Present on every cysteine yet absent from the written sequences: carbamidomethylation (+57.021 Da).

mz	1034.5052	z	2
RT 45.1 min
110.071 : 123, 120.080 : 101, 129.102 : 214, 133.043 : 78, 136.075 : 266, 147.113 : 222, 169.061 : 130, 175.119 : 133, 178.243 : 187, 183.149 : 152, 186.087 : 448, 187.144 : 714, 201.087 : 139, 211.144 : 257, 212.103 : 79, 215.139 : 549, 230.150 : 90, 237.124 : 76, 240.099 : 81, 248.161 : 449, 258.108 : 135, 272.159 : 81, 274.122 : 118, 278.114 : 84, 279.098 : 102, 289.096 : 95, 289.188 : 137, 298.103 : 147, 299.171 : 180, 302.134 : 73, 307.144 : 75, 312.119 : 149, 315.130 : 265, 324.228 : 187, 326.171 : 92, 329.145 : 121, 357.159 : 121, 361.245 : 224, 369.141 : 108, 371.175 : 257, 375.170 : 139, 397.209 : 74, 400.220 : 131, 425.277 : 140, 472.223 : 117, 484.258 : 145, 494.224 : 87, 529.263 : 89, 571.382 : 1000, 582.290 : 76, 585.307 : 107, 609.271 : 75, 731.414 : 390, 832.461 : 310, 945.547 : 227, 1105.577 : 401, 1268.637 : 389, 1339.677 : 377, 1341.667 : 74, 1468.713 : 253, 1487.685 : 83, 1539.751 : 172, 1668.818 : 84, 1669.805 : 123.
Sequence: TLGQEAEAYCLTCPLITK (prob. 0.99)
Chemical formula: C89H146N22O30S2 | Monoisotopic mass: 2067.0017 Da | Precursor mass error: -2.8 ppm | Intensity explained: 79% | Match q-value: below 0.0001 | From protein: Tyrosine--tRNA ligase (tyrS, A0A2D3LHY2) | Residues: 213-230 | Taxon: Prevotella intermedia | Precursor neutral mass: 2066.996 Da | Residues the ladder does not order: T1-L2, P14-L15
Matched peaks:
m/z 571.382: y5
m/z 187.144: a2
m/z 215.139: b2
m/z 248.161: y2
m/z 186.087: int(GQ)
m/z 1105.577: y9
m/z 731.414: y6
m/z 1268.637: y10
m/z 1339.677: y11
m/z 832.461: y7
m/z 136.075: imm Y
m/z 315.130: int(GQE)
m/z 211.144: int(PL)
m/z 371.175: int(CPL)
m/z 1468.713: y12
m/z 945.547: y8
m/z 361.245: y3
m/z 147.113: y1
m/z 129.102: y1-H2O
m/z 324.228: int(PLI)
m/z 299.171: int(LGQ)
m/z 1539.751: y13
m/z 183.149: int(PL-CO)
m/z 484.258: int(CPLI)
m/z 425.277: int(PLIT)
m/z 375.170: int(CLT)
m/z 201.087: int(EA)
m/z 258.108: int(QE)
m/z 400.220: b4
m/z 329.145: int(QEA)
m/z 357.159: int(CLT-H2O)
m/z 274.122: int(CL)
m/z 472.223: int(LTCP)
m/z 230.150: y2-H2O
m/z 529.263: b5
m/z 272.159: b3
m/z 240.099: int(QE-H2O)
m/z 133.043: imm C(cam)
m/z 582.290: b6-H2O

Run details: Source organism: Prevotella intermedia ATCC 25611 = DSM 20706. Conditions of this sample: strain: ATCC 25611; medium: brain-heart infusion and tryptic soy broth with hemin, vitamin K and cysteine; time: 24 h growth. The protease used was trypsin. Note that the instrument was Orbitrap Fusion Lumos.